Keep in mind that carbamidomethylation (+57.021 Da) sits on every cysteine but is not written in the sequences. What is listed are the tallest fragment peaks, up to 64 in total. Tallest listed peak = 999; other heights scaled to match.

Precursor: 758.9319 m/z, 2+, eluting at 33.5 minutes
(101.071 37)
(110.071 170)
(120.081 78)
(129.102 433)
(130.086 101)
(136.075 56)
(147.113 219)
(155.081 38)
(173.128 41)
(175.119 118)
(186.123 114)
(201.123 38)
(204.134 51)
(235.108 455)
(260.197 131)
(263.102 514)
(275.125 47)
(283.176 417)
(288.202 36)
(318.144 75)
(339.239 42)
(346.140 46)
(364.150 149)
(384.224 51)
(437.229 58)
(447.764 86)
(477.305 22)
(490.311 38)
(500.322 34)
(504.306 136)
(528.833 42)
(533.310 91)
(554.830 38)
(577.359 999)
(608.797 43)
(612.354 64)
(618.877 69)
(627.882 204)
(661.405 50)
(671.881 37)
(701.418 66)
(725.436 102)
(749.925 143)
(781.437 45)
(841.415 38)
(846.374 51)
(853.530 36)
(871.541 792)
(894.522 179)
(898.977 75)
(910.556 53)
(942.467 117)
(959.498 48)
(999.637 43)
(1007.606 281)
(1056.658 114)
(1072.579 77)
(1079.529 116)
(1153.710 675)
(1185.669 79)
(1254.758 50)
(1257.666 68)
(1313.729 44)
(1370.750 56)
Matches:
1) DFTPGKPLKCIIK: confident
Mods: only the fixed ones; Molecular formula: C70H117N17O18S; Error: +0.6 ppm; Explained intensity: 73%; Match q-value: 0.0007; Source protein: Aconitate hydratase, mitochondrial (ACO2, Q99798); Location: 731-743; Protein's organism: Homo sapiens; Neutral mass: 1515.849 Da
Fragment ions: 120.081 = F immonium, 129.102 = y1-H2O, 130.086 = y1-NH3, 147.113 = y1, 155.081 = int PG, 186.123 = int GK, 235.108 = a2, 260.197 = y2, 263.102 = b2, 283.176 = int PGK, 339.239 = int KPL, 346.140 = b3-H2O, 364.150 = b3, 384.224 = int TPGK, 500.322 = y8(2+), 528.833 = y9(2+), 533.310 = y4, 577.359 = y10(2+), 612.354 = int PLKCI, 618.877 = y11-H2O(2+), 627.882 = y11(2+), 661.405 = y5, 701.418 = y12(2+), 725.436 = int PLKCII, 749.925 = p-H2O(2+), 871.541 = y7, 999.637 = y8, 1056.658 = y9, 1153.710 = y10, 1254.758 = y11, 1257.666 = b11, 1370.750 = b12

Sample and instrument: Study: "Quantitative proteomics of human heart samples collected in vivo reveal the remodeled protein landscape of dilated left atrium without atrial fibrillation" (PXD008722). The sample was sourced from Homo sapiens. Sample conditions: material: right atrium biopsy; clinical group: mitral valve regurgitation; fraction: 5. enzyme=trypsin. The instrument in this experiment was Q Exactive; ions were fragmented by HCD.